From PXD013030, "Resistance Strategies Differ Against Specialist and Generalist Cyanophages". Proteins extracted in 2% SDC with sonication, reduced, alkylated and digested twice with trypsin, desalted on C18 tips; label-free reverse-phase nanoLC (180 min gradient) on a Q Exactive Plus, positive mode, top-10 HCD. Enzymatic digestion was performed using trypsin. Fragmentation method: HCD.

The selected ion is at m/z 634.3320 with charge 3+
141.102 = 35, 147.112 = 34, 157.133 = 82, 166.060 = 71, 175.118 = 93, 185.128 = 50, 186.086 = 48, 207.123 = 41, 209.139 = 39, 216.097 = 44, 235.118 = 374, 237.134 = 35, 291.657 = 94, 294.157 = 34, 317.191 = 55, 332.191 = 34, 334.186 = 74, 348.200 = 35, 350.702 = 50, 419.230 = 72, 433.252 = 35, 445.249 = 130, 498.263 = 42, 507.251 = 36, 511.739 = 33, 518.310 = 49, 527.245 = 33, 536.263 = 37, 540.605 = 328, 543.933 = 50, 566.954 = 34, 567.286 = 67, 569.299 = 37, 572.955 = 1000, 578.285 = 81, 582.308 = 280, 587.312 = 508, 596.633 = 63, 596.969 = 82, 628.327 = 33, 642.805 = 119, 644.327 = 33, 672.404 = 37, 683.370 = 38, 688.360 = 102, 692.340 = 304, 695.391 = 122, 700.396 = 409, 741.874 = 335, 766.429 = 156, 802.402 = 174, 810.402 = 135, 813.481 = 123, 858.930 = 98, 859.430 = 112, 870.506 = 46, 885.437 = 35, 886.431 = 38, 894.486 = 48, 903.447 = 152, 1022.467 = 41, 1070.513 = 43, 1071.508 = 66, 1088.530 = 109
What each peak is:
m/z 175.118: y1+ +R
m/z 317.191: y3+ +AA
m/z 445.249: y4+ +Q
m/z 582.308: y5+ +H
m/z 291.657: y5++
m/z 695.391: y6+ +I
m/z 348.200: y6++
m/z 766.429: y7+ +A
m/z 894.486: y8+ +Q
m/z 578.285: y10++ +C(+57.02)T
m/z 642.805: y11++ +E
m/z 692.340: y12++ +V
m/z 741.874: y13++ +V
m/z 810.402: y14++ +H
m/z 540.605: y14+++
m/z 858.930: y15++ +P
m/z 572.955: y15+++
m/z 596.633: y16+++ +A
m/z 185.128: b2+ +LA
m/z 518.310: b5+ +PHV
m/z 885.437: y16-H2O++
m/z 157.133: a2+
m/z 628.327: precursor-H2O+++
m/z 334.186: int(PHV)
m/z 433.252: int(PHVV)
m/z 596.969: y16+++ isotope
m/z 859.430: y15++ isotope
Suggested sequence: LAPHVVEC(+57.02)TQAIHQAAR
Posterior probability: 0.99
Other contenders: none close
Modified residues: carbamidomethylation on C8
Theoretical neutral mass: 1899.9737 Da
Error: +0.2 ppm
Bonds covered: 14 of 16
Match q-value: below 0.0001
Observed mass: 1899.974 Da